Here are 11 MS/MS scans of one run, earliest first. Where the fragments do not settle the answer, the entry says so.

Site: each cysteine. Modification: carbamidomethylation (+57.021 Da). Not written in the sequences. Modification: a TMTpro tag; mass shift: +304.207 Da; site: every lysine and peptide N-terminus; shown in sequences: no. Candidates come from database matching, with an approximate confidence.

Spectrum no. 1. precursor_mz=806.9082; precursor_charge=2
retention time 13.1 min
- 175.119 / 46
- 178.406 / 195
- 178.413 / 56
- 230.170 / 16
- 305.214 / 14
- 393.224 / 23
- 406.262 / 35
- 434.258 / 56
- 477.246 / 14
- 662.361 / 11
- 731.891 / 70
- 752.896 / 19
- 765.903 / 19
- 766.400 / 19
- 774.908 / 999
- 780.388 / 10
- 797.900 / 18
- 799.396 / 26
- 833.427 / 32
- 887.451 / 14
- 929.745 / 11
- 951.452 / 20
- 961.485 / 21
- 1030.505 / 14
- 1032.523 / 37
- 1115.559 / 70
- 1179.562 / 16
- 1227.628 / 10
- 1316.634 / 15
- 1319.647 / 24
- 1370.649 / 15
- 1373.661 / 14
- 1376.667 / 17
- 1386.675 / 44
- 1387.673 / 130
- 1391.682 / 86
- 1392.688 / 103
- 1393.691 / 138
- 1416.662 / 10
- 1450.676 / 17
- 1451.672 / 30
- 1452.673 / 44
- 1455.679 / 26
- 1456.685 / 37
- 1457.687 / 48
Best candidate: EM(+15.99)AQGGGPATAFR
Probability: 90%
Bonds covered: 7 of 12; Protein match: Integrin beta-4 (ITGB4, P16144); Taxon: Homo sapiens; Order not shown by the fragments: P8-T10, A11-F12
Peak identities:
- y1, 175.119
- y3, 393.224
- y6, 662.361
- y9, 833.427
- y10, 961.485
- y11, 1032.523
- y12, 1179.562
- b1, 434.258
- b4, 780.388
- b7, 951.452
- y4-NH3, 477.246
- y12-CH4SO, 1115.559
- b7-CH4SO, 887.451
- b11-CH4SO, 1227.628
- a1, 406.262
- parent-CH4SO^2, 774.908
- parent-H2O^2, 797.900
- intact tag, 305.214

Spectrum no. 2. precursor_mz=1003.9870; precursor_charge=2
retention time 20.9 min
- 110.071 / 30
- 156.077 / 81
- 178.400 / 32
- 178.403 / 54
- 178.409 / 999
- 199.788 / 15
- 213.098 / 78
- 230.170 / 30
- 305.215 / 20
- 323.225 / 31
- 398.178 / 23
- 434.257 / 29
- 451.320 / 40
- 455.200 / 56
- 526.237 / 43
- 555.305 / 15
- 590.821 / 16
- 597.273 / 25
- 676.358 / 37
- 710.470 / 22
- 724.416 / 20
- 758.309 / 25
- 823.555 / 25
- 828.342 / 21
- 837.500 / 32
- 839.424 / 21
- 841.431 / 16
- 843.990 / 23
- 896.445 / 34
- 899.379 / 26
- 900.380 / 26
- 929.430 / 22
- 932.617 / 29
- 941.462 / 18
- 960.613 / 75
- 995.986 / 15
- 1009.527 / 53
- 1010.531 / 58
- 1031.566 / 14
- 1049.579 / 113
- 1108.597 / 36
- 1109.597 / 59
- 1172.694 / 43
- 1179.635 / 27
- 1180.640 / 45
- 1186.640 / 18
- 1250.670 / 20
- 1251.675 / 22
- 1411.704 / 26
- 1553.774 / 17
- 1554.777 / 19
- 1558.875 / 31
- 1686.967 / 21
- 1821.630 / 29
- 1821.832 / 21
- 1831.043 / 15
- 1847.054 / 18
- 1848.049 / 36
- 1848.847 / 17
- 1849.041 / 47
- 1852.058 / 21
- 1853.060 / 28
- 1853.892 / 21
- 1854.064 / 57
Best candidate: EGGQYGLVAACAAGGQGH
Probability: 99%
Bonds covered: 14 of 17; Protein match: Trifunctional enzyme subunit beta, mitochondrial (HADHB, P55084); Taxon: Homo sapiens; Order not shown by the fragments: G2-Q4, G15-Q16
Peak identities:
- y1, 156.077
- y2, 213.098
- y4, 398.178
- y5, 455.200
- y6, 526.237
- y7, 597.273
- y9, 828.342
- y10, 899.379
- b1, 434.257
- b4, 676.358
- b5, 839.424
- b6, 896.445
- b7, 1009.527
- b8, 1108.597
- b9, 1179.635
- b10, 1250.670
- imm. H, 110.071
- intact tag, 305.215
- y10+i, 900.380
- b7+i, 1010.531
- b10+i, 1251.675

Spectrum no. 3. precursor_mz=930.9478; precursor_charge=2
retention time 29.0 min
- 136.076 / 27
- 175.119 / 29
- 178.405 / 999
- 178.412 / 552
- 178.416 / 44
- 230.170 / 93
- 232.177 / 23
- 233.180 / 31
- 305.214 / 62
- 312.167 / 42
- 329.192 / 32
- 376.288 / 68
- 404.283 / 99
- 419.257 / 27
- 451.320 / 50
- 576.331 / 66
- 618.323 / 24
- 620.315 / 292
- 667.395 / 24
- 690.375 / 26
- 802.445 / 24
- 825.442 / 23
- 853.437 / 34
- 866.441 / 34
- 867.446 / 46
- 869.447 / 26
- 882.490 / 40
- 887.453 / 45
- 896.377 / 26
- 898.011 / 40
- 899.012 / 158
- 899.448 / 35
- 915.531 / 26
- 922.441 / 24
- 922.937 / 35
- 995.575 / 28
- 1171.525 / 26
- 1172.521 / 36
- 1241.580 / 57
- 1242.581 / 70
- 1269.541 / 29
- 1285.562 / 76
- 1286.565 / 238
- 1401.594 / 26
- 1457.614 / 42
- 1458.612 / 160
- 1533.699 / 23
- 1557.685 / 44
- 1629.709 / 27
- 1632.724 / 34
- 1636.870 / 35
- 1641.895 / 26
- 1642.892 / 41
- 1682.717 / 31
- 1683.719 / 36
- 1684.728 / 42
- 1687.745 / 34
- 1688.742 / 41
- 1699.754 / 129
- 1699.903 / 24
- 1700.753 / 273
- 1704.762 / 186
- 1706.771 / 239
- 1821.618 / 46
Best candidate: VGDNYLCDYQGPR
Probability: 99%
Bonds covered: 7 of 12; Protein match: Haloacid dehalogenase-like hydrolase domain-containing protein 3 (HDHD3, Q9BSH5); Taxon: Homo sapiens; Order not shown by the fragments: G2-D3, L6-D8, Y9-Q10, G11-P12
Peak identities:
- y1, 175.119
- y3, 329.192
- y5, 620.315
- y9, 1171.525
- y10, 1285.562
- y12, 1457.614
- b1, 404.283
- b3, 576.331
- b4, 690.375
- b5, 853.437
- b8, 1241.580
- y3-NH3, 312.167
- a1, 376.288
- a5, 825.442
- parent-NH3^2, 922.441
- imm. Y, 136.076
- intact tag, 305.214
- parent-NH3^2+i, 922.937
- y9+i, 1172.521
- b8+i, 1242.581

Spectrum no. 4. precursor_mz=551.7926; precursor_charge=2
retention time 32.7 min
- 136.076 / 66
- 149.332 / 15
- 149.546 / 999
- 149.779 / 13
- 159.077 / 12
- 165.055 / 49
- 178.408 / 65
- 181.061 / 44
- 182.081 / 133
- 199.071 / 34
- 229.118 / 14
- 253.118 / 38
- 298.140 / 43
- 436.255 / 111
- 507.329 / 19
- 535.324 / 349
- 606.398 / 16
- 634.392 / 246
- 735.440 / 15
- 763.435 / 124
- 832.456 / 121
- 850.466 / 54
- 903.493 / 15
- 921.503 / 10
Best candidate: MVVESAY
Probability: 99%
Bonds covered: 6 of 6; Protein match: L-lactate dehydrogenase B chain (LDHB, P07195); Taxon: Homo sapiens; Order not shown by the fragments: none
Peak identities:
- y1, 182.081
- y2, 253.118
- b1, 436.255
- b2, 535.324
- b3, 634.392
- b4, 763.435
- b5, 850.466
- b6, 921.503
- b5-H2O, 832.456
- b6-H2O, 903.493
- a2, 507.329
- a3, 606.398
- a4, 735.440
- internal SA, 159.077
- internal VE, 229.118
- imm. Y, 136.076

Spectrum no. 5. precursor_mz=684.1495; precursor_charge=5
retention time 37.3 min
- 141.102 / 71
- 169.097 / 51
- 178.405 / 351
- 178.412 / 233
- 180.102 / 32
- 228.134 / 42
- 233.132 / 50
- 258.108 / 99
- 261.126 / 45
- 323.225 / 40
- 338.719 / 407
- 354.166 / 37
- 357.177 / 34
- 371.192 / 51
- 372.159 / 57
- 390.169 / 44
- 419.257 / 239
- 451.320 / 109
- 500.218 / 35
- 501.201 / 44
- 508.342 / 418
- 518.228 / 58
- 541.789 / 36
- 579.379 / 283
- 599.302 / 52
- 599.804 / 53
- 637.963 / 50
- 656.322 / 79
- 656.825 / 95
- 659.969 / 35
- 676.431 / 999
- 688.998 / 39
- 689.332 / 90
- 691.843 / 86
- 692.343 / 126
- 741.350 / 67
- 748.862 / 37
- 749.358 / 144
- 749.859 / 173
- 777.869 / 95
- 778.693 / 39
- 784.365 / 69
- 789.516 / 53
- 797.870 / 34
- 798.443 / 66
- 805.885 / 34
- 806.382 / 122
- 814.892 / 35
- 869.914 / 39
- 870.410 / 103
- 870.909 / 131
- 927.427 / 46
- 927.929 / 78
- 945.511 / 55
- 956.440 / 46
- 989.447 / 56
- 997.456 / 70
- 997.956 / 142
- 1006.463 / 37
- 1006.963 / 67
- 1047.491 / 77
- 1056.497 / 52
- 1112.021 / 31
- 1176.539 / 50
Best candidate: GGPPGQFHDNAN(+0.98)GGQNGTVQEIM(+15.99)IPAGK
Probability: 90%
Alternatives: GGPPGQFHDNANGGQN(+0.98)GTVQEIM(+15.99)IPAGK (5%)
Bonds covered: 18 of 27; Protein match: Far upstream element-binding protein 2 (KHSRP, Q92945); Taxon: Homo sapiens; Order not shown by the fragments: G1-G2, P3-Q6, G17-T18, V19-M23
Peak identities (best match):
- y1, 451.320
- y2, 508.342
- y3, 579.379
- y4, 676.431
- y4^2, 338.719
- y5, 789.516
- b2, 419.257
- b6, 798.443
- b7, 945.511
- b8^2, 541.789
- b9^2, 599.302
- b10^2, 656.322
- b11^2, 691.843
- b12^2, 749.358
- b13^2, 777.869
- b14^2, 806.382
- b15^2, 870.410
- b16^2, 927.427
- b18^2, 1006.463
- b14-NH3^2, 797.870
- b18-H2O^2, 997.456
- b18-NH3^2, 997.956
- b19-NH3^2, 1047.491
- internal PA-CO, 141.102
- internal PA, 169.097
- internal VQ, 228.134
- internal IM(+15.99)-CO, 233.132
- internal QE, 258.108
- internal IM(+15.99), 261.126
- internal VQE, 357.177
- internal QEI, 371.192
- internal EIM(+15.99)-H2O, 372.159
- internal EIM(+15.99), 390.169
- internal QEIM(+15.99), 518.228
- b9^2+i, 599.804
- b10^2+i, 656.825
- b11^2+i, 692.343
- b12^2+i, 749.859
- b15^2+i, 870.909
- b16^2+i, 927.929
- b18^2+i, 1006.963

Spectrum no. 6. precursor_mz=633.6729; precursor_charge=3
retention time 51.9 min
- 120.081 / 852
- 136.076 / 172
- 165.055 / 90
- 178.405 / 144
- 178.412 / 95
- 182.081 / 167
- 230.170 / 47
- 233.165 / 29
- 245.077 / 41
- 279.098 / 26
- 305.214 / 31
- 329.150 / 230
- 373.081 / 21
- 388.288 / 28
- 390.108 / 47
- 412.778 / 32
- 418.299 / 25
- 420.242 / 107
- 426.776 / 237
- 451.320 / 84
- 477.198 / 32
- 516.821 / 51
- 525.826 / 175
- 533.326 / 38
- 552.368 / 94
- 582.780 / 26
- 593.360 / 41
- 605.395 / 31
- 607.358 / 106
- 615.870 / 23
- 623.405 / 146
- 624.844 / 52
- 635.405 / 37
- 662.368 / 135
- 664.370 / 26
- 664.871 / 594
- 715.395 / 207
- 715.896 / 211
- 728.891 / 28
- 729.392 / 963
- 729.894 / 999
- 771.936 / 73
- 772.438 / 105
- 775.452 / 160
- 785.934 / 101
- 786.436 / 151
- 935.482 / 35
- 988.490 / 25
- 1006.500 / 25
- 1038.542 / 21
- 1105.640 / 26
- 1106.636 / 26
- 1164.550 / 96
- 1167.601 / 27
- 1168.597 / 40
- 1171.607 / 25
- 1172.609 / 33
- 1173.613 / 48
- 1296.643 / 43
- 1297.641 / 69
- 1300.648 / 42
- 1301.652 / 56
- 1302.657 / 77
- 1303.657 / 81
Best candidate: DKPTYDEIFY
Probability: 99%
Bonds covered: 8 of 9; Protein match: EH domain-containing protein 1 (EHD1, Q9H4M9); Taxon: Homo sapiens; Order not shown by the fragments: P3-T4
Peak identities:
- y1, 182.081
- y2, 329.150
- b1, 420.242
- b2^2, 426.776
- b4^2, 525.826
- b5^2, 607.358
- b6^2, 664.871
- b7^2, 729.392
- b8^2, 785.934
- b4-H2O^2, 516.821
- internal DE, 245.077
- internal YD, 279.098
- internal PTYD, 477.198
- imm. F, 120.081
- imm. Y, 136.076
- intact tag, 305.214
- b7^2+i, 729.894
- b8^2+i, 786.436

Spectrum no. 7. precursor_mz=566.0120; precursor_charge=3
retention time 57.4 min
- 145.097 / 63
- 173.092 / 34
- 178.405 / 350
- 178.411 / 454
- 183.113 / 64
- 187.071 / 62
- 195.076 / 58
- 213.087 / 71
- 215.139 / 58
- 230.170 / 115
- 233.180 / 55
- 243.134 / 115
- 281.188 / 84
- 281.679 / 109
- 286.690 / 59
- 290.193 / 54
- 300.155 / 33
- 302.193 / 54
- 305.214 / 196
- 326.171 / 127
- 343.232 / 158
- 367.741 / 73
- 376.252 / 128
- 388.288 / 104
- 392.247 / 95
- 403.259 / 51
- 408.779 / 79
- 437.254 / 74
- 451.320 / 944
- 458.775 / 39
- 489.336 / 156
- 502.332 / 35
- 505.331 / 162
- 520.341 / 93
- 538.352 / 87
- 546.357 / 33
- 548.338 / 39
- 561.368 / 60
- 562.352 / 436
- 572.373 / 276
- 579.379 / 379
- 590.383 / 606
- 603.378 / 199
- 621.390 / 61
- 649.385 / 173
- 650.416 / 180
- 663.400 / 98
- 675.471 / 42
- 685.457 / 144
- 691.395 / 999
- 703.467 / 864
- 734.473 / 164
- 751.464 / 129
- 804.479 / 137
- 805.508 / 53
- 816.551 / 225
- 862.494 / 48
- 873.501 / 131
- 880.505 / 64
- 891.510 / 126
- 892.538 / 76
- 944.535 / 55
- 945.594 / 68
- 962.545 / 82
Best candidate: SLGEISALT(-18.01)SK
Probability: 50%
Alternatives: SLGEISALTS(-18.01)K (40%)
Protein match: Vinculin (VCL, P18206); Taxon: Homo sapiens
Peak identities (best match):
- y1, 451.320
- y2, 538.352
- y3, 621.390
- y4, 734.473
- y4^2, 367.741
- y5, 805.508
- y5^2, 403.259
- y6, 892.538
- b1, 392.247
- b2, 505.331
- b3, 562.352
- b4, 691.395
- b5, 804.479
- b6, 891.510
- b7, 962.545
- y2-H2O, 520.341
- y3-H2O, 603.378
- y3-H2O^2, 302.193
- b6-H2O, 873.501
- b7-H2O, 944.535
- a4, 663.400
- internal LGE, 300.155
- intact tag, 305.214

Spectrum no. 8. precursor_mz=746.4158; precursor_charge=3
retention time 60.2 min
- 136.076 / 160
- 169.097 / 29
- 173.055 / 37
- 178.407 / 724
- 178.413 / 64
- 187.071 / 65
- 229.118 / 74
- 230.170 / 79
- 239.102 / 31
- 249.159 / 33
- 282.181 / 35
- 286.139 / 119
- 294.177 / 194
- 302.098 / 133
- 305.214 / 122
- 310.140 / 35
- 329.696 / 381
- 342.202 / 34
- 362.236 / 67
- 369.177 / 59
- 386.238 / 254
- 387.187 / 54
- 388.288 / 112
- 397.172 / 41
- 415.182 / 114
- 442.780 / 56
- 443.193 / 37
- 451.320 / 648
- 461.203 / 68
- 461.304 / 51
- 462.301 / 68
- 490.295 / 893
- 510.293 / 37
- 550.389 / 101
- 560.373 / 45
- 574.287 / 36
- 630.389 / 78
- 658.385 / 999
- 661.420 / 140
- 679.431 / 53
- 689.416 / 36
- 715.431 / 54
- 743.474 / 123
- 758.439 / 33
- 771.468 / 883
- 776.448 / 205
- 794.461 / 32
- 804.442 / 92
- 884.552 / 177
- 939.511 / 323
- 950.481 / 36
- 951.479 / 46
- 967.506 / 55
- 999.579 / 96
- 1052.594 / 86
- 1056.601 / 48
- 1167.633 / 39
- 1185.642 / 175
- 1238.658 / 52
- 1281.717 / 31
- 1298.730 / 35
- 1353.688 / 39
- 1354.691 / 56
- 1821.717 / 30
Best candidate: GQPAIIDGELYN(-17.03)EVK
Probability: 75%
Alternatives: other (25%)
Peak identities:
- y1, 451.320
- y2, 550.389
- y3, 679.431
- y4, 776.448
- y5, 939.511
- y6, 1052.594
- y8, 1238.658
- y9, 1353.688
- b1, 362.236
- b2, 490.295
- b4, 658.385
- b5, 771.468
- b6, 884.552
- b7, 999.579
- b8, 1056.601
- b9, 1185.642
- b10, 1298.730
- y3-H2O, 661.420
- y4-H2O, 758.439
- b9-H2O, 1167.633
- a2, 462.301
- a4, 630.389
- a5, 743.474
- internal PA, 169.097
- internal DG, 173.055
- internal GE, 187.071
- internal ID, 229.118
- internal PAI, 282.181
- internal IDG, 286.139
- internal DGE, 302.098
- internal IID, 342.202
- internal IDGE, 415.182
- internal PAIID, 510.293
- imm. Y, 136.076
- intact tag, 305.214
- y9+i, 1354.691

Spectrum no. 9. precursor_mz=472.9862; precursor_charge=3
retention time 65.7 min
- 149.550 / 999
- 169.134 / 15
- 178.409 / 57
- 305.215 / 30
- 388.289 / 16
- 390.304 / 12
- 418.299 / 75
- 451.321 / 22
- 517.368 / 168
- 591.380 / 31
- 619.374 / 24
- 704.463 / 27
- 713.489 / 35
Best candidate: LVPVLS(-18.01)AK
Probability: 85%
Alternatives: other (15%)
Bonds covered: 5 of 7; Protein match: Transaldolase (TALDO1, P37837); Taxon: Homo sapiens; Order not shown by the fragments: P3-V4, S6-A7
Peak identities:
- y1, 451.321
- y3, 591.380
- y4, 704.463
- b1, 418.299
- b2, 517.368
- b4, 713.489
- a1, 390.304
- intact tag, 305.215

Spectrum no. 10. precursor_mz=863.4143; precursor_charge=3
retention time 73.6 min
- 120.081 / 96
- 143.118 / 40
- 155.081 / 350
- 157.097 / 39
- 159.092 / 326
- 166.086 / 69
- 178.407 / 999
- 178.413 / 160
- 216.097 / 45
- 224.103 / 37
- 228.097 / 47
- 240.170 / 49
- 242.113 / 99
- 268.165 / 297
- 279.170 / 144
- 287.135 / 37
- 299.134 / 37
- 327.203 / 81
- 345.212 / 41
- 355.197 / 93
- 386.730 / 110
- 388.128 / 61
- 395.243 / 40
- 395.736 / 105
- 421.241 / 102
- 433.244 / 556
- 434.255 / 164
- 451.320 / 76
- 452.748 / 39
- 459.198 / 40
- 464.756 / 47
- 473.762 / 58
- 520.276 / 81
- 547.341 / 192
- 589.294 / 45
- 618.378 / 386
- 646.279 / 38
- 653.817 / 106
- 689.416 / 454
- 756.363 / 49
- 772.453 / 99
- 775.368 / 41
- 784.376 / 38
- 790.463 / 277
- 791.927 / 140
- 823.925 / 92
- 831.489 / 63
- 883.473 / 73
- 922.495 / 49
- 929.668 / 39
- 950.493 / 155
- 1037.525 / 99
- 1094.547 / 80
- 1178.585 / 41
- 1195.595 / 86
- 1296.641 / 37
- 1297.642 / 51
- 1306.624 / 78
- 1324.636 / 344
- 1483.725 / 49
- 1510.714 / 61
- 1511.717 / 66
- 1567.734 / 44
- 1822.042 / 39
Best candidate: EIAATCSGTEWGQSSGAASPGLF
Probability: 99%
Bonds covered: 16 of 22; Protein match: Protein numb homolog (NUMB, P49757); Taxon: Homo sapiens; Order not shown by the fragments: Q13-A18, P20-G21
Peak identities:
- y1, 166.086
- y2, 279.170
- y4, 433.244
- y5, 520.276
- b1, 434.255
- b2, 547.341
- b3, 618.378
- b4, 689.416
- b5, 790.463
- b6, 950.493
- b7, 1037.525
- b8, 1094.547
- b9, 1195.595
- b10, 1324.636
- b11, 1510.714
- b12, 1567.734
- b5-H2O, 772.453
- b10-H2O, 1306.624
- a6, 922.495
- a10, 1296.641
- internal PG, 155.081
- internal QS, 216.097
- internal SPG-H2O, 224.103
- internal SPG, 242.113
- internal PGL, 268.165
- internal SGAA, 287.135
- internal SPGL, 355.197
- internal WGQS, 459.198
- imm. F, 120.081
- imm. W, 159.092
- a10+i, 1297.642
- b11+i, 1511.717

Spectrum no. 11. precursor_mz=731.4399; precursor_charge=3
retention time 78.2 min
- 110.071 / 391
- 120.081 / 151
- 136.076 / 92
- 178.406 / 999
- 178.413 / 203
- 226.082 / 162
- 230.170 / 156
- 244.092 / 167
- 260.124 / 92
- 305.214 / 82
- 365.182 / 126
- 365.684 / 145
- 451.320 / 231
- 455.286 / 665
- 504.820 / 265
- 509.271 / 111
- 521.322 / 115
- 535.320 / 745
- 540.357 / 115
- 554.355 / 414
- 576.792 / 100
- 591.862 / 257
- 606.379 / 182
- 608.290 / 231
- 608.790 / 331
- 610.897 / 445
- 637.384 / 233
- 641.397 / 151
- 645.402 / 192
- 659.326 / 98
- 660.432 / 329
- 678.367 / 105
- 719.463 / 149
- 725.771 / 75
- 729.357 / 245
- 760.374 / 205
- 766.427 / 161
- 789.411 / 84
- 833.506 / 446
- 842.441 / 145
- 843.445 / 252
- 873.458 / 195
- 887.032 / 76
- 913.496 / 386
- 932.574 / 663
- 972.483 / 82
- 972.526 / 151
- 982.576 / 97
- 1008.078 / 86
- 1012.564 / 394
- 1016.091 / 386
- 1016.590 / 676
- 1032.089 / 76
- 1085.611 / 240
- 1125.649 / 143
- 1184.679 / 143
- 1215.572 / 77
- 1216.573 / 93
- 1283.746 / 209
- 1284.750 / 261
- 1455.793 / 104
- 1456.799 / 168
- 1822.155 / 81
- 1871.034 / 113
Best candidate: KGDVVIVLTGWRPGS
Probability: 99%
Bonds covered: 9 of 14; Protein match: Pyruvate kinase PKM (PKM, P14618); Taxon: Homo sapiens; Order not shown by the fragments: G2-D3, G10-R12, P13-S15
Peak identities:
- y3, 260.124
- y6, 659.326
- y7, 760.374
- y8, 873.458
- y9, 972.526
- y10, 1085.611
- y11, 1184.679
- y12, 1283.746
- y14, 1455.793
- b3^2, 455.286
- b4^2, 504.820
- b5^2, 554.355
- b6^2, 610.897
- b7^2, 660.432
- parent-NH3^3, 725.771
- intact tag, 305.214
- y12+i, 1284.750
- y14+i, 1456.799

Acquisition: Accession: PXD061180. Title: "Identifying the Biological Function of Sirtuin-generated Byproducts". The sample under study is from Homo sapiens. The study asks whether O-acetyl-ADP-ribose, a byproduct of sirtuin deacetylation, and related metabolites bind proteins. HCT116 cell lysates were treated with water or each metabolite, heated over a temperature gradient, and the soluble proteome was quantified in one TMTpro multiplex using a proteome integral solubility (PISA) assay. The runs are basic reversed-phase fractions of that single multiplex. Experimental condition: strain: HCT116; material: cell lysate; extract: soluble fraction after 48-58 °C heat gradient; multiplexed treatments: water control, O-acetyl-ADP-ribose, ADP-ribose, nicotinamide, NAD, AMP (1 mM each). The digestion used trypsin. How were the spectra acquired? On Orbitrap Fusion Lumos, using HCD.